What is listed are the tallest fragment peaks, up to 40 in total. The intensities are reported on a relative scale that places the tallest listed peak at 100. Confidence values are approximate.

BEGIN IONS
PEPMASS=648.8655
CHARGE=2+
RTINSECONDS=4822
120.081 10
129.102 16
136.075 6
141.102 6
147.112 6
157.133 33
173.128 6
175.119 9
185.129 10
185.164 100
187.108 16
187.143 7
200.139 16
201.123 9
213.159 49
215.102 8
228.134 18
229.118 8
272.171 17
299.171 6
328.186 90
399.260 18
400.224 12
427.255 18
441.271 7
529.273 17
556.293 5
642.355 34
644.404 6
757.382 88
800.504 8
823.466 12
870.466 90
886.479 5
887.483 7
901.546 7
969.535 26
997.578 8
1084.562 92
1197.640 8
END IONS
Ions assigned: y1 175.119, y2 272.171, y4 529.273, y5 642.355, y6 757.382, y7 870.466, y8 969.535, y9 1084.562, y10 1197.640, b2 213.159, b3 328.186, b4 427.255, a2 185.164, a4 399.260, int(DV-CO) 187.108, int(LD-CO) 201.123, int(DV) 215.102, int(LD) 229.118, int(LDVI) 441.271
Suggested sequence: VLDVIDLEQPR
Match probability: 0.90
Competing matches: -
Molecular formula: C57H97N15O19
Share of listed intensity explained: 77%
Bond coverage: 9 of 10
Neutral mass: 1295.716 Da

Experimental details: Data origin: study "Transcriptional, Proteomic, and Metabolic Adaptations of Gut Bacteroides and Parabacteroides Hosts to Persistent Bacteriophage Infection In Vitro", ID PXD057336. Protease: trypsin. Instrument: Orbitrap Exploris 480; fragmentation: HCD.